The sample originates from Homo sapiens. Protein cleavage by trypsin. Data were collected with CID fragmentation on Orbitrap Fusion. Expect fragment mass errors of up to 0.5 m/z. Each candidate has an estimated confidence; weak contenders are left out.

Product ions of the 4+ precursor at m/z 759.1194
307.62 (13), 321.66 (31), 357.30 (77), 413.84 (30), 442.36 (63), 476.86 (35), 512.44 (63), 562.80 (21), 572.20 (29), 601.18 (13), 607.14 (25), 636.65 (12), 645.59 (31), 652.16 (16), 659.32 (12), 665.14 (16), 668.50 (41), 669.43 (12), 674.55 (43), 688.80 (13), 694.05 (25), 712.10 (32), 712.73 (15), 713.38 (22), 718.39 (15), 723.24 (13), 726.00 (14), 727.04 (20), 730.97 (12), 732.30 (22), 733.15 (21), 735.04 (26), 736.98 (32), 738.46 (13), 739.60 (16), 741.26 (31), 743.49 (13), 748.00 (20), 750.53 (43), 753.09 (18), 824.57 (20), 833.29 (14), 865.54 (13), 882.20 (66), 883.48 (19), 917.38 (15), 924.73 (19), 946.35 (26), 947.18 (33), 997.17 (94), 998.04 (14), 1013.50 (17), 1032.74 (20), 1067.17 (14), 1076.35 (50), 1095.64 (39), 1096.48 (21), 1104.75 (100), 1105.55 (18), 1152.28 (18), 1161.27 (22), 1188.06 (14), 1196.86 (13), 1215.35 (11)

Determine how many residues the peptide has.
22 amino acid residues.

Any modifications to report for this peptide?
The answer is yes: a TMTpro tag on the N-terminus, a TMTpro tag on K12 and carbamidomethylation on C20.

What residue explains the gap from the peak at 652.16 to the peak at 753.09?
Gap: 100.93 | Match: threonine (T) | Residue mass: 101.05

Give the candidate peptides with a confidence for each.
1) [TMTpro]-HSLALGSATEDK[TMTpro]DSMETDDC[Carbamidomethyl]SR, 99%

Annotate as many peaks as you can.
mz,ion
652.16,y5+
753.09,y6+ +T
1013.50,y8+ +ME
1215.35,y10+ +DS
824.57,y11++ +K[TMTpro]
946.35,y13++ +ED
997.17,y14++ +T
665.14,y14+++
1032.74,y15++ +A
688.80,y15+++
1104.75,y17++ +GS
736.98,y17+++
1161.27,y18++ +L
1196.86,y19++ +A
321.66,b3++ +[TMTpro]-HSL
713.38,b4+ +A
357.30,b4++
413.84,b5++ +L
883.48,b6+ +G
636.65,b10++
694.05,b11++ +D
645.59,b13+++ +K[TMTpro]D
674.55,b14+++ +S
833.29,b18+++
442.36,b1+ or b6++
882.20,y7+ or y12++
1076.35,y16++ or b15++

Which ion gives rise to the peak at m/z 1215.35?
The signal at m/z 1215.35 is annotated y10+: the last 10 residues (DSMETDDCSR), charge 1+.